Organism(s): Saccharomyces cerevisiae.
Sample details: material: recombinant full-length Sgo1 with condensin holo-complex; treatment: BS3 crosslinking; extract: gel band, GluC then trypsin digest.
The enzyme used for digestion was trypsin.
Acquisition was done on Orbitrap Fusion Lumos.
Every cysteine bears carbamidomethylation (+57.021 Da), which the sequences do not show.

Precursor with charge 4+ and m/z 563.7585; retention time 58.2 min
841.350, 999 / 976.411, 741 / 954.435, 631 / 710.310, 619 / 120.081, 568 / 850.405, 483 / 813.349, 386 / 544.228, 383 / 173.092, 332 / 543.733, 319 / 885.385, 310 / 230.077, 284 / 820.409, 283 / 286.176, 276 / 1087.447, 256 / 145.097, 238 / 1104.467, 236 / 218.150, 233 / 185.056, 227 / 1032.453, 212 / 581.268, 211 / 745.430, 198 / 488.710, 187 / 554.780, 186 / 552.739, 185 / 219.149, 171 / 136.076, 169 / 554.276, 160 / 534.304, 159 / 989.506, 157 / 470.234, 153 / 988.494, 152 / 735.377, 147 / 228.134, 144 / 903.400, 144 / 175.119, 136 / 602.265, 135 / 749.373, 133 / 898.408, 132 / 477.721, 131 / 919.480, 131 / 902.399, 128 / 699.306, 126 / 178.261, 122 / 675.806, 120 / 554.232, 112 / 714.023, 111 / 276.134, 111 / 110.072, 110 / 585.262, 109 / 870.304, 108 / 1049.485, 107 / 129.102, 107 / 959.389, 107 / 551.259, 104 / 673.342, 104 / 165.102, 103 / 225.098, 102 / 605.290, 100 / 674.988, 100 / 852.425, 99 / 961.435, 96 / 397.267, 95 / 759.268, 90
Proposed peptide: DNANRPYAFVQYNNDHDAK
Probability: 0.99
Other possibilities: none found
Calculated monoisotopic mass: 2251.0043 Da | Mass error: +0.3 ppm | Species: Saccharomyces cerevisiae | Measured neutral mass: 2251.005 Da
Interpreted peaks: 110.072 Imm-H | 120.081 Imm-F | 129.102 y1-H2O+ | 136.076 Imm-Y | 218.150 y2+ | 228.134 internal-VQ | 230.077 b2+ | 470.234 y4+ | 488.710 y8++ | 543.733 y9-H2O++ | 544.228 y9-NH3++ | 552.739 y9++ | 554.232 b5-NH3+ | 585.262 y5+ | 674.988 y17+++ | 675.806 y11++ | 699.306 y6+ | 813.349 y7+ | 885.385 b8-NH3+ | 959.389 y8-NH3+ | 976.411 y8+ | 1032.453 b9-NH3+ | 1049.485 b9+ | 1087.447 y9-NH3+ | 1104.467 y9+